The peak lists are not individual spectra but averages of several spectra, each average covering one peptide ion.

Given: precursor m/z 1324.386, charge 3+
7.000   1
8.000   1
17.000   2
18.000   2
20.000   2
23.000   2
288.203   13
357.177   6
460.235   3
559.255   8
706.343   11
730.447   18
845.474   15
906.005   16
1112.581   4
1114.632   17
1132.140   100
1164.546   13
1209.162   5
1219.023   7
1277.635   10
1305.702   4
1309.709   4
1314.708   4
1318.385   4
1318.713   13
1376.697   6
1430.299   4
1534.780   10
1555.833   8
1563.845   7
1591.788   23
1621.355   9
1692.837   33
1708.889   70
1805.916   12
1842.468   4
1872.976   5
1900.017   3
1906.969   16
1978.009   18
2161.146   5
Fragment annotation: 288.203 is y2, 730.447 is y6, 845.474 is y7, 906.005 is y16++, 1132.140 is y20++, 1318.385 is parent-H2O+++, 1318.713 is parent-NH3+++, 1430.299 is y26++, 1555.833 is y14, 1563.845 is b30++, 1621.355 is b31++, 1708.889 is b17, 1842.468 is b35++, 2161.146 is b21
Likeliest peptide: SGGDVVDQVVRPTGLLDPIIEVRPVATQVDDLLSEIR (confidence 60%); alternatively another sequence or form (confidence 40%)

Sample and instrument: Sample origin: Escherichia coli. How were the ions fragmented? By HCD.